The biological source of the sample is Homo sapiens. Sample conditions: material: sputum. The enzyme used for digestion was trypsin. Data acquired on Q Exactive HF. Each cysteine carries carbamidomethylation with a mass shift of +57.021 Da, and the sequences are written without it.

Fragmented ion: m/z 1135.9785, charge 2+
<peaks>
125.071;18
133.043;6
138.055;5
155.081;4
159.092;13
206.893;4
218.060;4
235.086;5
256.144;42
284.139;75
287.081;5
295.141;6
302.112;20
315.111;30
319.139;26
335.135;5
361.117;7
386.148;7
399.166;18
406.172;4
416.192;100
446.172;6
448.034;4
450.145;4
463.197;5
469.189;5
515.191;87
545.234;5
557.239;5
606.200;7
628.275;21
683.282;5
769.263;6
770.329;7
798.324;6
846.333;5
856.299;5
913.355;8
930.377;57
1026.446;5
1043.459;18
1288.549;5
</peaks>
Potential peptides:
  DLCGCYSVSSVLPGCAEPWN: 0.90
Modifications: only the fixed ones | Chemical formula: C96H143N25O33S3 | Mass error: -0.8 ppm | Explained intensity: 81% | Cleavages seen: 9 of 19 | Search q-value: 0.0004 | Protein match: Immunoglobulin heavy constant alpha 1 (IGHA1, P01876) | Residues: 178-197 | Order taken from the database: D1-G4, V8-V11, P13-A16, W19-N20
Matched peaks: 416.192 = y3 | 515.191 = internal PGCAE | 284.139 = internal PW | 930.377 = y8 | 256.144 = internal PW-CO | 315.111 = internal PGC | 319.139 = y2 | 302.112 = y2-NH3 | 1043.459 = y9 | 399.166 = y3-NH3 | 159.092 = immonium W | 913.355 = y8-NH3 | 606.200 = b5 | 386.148 = internal PGCA | 361.117 = internal CAE | 133.043 = immonium C(cam) | 769.263 = b6 | 446.172 = b4 | 856.299 = b7 | 545.234 = y4 | 218.060 = internal CG | 155.081 = internal PG